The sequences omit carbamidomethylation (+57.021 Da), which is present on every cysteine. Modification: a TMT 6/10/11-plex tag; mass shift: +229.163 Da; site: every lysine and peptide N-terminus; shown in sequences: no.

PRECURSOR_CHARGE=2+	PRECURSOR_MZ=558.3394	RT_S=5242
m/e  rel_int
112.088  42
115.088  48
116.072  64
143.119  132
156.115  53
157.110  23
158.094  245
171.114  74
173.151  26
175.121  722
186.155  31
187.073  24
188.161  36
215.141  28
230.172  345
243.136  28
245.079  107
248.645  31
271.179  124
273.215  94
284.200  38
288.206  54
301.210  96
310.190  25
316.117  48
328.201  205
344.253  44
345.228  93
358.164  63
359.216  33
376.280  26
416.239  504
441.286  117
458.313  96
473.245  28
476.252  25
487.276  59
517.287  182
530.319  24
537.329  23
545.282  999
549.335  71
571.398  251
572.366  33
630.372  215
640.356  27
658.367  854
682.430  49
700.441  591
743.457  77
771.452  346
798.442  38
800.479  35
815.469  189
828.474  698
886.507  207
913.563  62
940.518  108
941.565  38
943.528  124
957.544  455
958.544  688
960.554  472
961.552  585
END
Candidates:
1. ADEILGLR [99%]
Modified residues: only the fixed ones
Elemental formula: C46[13C]4H87N12[15N]O15
Matched intensity: 71%
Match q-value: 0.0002
Protein: Queuine tRNA-ribosyltransferase (tgt, B8FQV2)
Location: 324-331
Protein's organism: Desulfitobacterium hafniense
Peaks accounted for:
| m/z | ion |
|---|---|
| 112.088 | imm(R-NH3) |
| 143.119 | int LG-CO |
| 157.110 | y1-H2O |
| 158.094 | y1-NH3 |
| 171.114 | int LG |
| 175.121 | y1 |
| 215.141 | int EI-CO |
| 230.172 | tag ion |
| 243.136 | int EI |
| 245.079 | int DE |
| 271.179 | y2-NH3 |
| 273.215 | a1 |
| 284.200 | int ILG |
| 288.206 | y2 |
| 301.210 | b1 |
| 328.201 | y3-NH3 |
| 345.228 | y3 |
| 358.164 | int DEI |
| 416.239 | b2 |
| 441.286 | y4-NH3 |
| 458.313 | y4 |
| 517.287 | a3 |
| 545.282 | b3 |
| 549.335 | parent-H2O^2+ |
| 571.398 | y5 |
| 630.372 | a4 |
| 640.356 | b4-H2O |
| 658.367 | b4 |
| 682.430 | y6-H2O |
| 700.441 | y6 |
| 743.457 | a5 |
| 771.452 | b5 |
| 798.442 | y7-NH3 |
| 800.479 | a6 |
| 815.469 | y7 |
| 828.474 | b6 |
| 913.563 | a7 |
| 941.565 | b7 |

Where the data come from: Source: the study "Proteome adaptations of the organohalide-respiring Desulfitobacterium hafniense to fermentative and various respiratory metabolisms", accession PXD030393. Sample species: Desulfitobacterium hafniense DCB-2. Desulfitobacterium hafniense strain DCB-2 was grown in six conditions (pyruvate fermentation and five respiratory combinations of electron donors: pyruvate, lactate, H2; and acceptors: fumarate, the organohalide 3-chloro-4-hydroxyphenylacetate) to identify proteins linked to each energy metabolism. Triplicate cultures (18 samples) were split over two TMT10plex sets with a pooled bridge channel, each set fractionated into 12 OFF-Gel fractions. Sample conditions: strain: DCB-2; material: cells; extract: OFF-Gel peptide fraction; fraction: 01. Digest: trypsin. Acquisition details: instrument Orbitrap Fusion Lumos, fragmentation HCD.